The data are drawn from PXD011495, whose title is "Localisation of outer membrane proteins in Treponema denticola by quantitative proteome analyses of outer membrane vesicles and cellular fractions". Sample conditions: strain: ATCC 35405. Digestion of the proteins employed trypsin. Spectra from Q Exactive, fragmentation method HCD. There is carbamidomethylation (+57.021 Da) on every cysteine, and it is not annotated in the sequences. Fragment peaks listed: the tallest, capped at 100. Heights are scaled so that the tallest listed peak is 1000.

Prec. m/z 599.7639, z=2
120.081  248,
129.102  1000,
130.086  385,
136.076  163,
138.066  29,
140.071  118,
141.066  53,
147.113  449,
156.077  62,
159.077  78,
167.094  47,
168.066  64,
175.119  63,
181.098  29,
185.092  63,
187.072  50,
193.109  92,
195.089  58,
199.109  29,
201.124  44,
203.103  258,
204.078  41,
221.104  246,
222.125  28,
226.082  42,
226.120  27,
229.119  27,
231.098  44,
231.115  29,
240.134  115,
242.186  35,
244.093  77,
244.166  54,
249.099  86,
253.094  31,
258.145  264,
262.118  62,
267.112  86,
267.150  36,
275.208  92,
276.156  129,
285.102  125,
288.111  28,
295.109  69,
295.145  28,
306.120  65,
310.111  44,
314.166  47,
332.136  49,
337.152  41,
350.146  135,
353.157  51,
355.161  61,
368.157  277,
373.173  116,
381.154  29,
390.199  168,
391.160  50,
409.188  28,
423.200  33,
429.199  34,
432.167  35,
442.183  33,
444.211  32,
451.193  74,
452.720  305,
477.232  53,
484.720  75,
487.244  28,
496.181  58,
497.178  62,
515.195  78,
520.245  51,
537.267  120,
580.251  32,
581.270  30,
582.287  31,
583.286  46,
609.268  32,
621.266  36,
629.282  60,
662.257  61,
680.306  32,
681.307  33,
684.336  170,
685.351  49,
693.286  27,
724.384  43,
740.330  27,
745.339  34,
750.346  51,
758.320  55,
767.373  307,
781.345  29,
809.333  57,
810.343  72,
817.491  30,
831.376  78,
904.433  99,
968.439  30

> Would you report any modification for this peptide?
Yes. Reportable: oxidation on M4.

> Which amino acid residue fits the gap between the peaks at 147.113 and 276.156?
The gap equals 129.043 and corresponds to glutamate (E), which has a residue mass of 129.043.

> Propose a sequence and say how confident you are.
TEHM[+15.9949]FFNEK
Assignment confidence: almost certain, 99%

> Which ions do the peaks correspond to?
120.081	F immonium
129.102	y1-H2O
130.086	y1-NH3
147.113	y1
203.103	a2
231.098	b2
249.099	b4-H2O²⁺
258.145	y2-H2O
276.156	y2
350.146	b3-H2O
368.157	b3
373.173	y3-NH3
390.199	y3
391.160	FNE internal
409.188	FFN internal
442.183	M[+15.9949]FF internal
451.193	b4-CH4SO
452.720	y7-CH4SO²⁺
484.720	y7²⁺
497.178	b4-H2O
515.195	b4
520.245	y4-NH3
537.267	y4
662.257	b5
684.336	y5
767.373	y6-CH4SO
809.333	b6
831.376	y6
904.433	y7-CH4SO
968.439	y7

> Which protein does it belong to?
Pyruvate, phosphate dikinase (TDE_0844, Q73PF5), residues 551 to 559.

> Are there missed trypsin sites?
Count: 0.

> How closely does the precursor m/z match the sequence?
The theoretical m/z is 599.7635, which gives an error of +0.7 ppm.

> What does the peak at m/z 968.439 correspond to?
The peak at m/z 968.439 is the ion y7, which here means the last 7 residues (HMFFNEK), charge 1+.